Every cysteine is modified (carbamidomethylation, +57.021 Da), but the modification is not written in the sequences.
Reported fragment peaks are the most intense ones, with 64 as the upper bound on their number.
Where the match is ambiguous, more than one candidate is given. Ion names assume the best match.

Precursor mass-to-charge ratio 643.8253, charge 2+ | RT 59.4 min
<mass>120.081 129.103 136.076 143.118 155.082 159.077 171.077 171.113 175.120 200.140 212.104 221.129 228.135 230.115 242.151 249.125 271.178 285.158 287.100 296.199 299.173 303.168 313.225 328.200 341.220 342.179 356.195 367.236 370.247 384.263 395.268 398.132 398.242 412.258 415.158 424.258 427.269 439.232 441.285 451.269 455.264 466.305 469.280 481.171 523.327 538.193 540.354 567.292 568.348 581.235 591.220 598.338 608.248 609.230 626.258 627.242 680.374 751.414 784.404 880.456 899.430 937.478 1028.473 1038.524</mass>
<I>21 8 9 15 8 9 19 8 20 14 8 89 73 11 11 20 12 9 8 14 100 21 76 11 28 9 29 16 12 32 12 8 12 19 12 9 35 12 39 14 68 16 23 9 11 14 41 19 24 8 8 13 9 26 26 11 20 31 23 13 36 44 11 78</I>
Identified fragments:
175.120  y1
439.232  y3
567.292  y4
680.374  y5
751.414  y6
880.456  y7
937.478  y8
1038.524  y9
249.125  b2
221.129  a2
120.081  Imm-F
136.076  Imm-Y
Best hit: TFTGEALQYTR (firm)
Formula: C57H87N15O19
Bonds covered: 8 of 10
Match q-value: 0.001
Protein: Collagen alpha-1(VI) chain (COL6A1, P12109)
Taxon: Homo sapiens
Observed mass: 1285.636 Da
Stretches of unproven order: T1-F2, Y9-T10

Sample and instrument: Organism: Homo sapiens. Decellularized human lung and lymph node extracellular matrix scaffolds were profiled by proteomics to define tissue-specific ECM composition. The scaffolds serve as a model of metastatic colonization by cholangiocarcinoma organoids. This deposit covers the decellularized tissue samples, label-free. Proteins were cut into peptides with trypsin. MS2 spectra: HCD, acquired on Orbitrap Fusion Lumos.